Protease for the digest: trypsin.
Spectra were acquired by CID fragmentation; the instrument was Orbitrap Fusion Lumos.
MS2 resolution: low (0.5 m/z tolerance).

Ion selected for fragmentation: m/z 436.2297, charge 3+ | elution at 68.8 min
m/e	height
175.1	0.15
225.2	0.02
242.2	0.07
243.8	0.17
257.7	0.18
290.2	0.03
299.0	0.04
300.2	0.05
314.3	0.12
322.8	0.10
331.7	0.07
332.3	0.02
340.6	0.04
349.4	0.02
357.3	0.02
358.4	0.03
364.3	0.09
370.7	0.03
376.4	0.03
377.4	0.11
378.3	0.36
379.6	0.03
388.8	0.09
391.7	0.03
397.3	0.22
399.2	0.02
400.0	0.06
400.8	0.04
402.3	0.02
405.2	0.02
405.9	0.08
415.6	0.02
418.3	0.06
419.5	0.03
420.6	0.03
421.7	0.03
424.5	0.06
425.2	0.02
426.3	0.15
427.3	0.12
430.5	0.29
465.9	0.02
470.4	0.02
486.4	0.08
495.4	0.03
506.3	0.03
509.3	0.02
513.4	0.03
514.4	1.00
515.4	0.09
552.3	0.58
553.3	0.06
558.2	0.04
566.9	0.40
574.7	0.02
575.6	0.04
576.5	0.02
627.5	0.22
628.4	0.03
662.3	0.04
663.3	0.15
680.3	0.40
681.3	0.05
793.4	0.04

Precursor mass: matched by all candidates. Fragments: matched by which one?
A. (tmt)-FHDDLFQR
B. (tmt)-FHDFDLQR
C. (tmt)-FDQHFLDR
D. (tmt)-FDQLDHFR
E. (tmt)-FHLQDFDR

E
Matched b and y ions per candidate: 9 for A, 9 for B, 7 for C, 5 for D and 16 for E.

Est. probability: 99%
Peaks accounted for: 175.1 y1; 257.7 b2(2+); 290.2 y2; 314.3 b3(2+); 377.4 b1; 378.3 b4(2+); 397.3 y6(2+); 430.5 parent-H2O(3+); 465.9 y7(2+); 486.4 a2; 514.4 b2; 515.4 b2 iso1; 552.3 y4; 553.3 y4 iso1; 566.9 b7(2+); 627.5 b3; 628.4 b3 iso1; 662.3 y5-H2O; 663.3 y5-NH3; 680.3 y5; 681.3 y5 iso1; 793.4 y6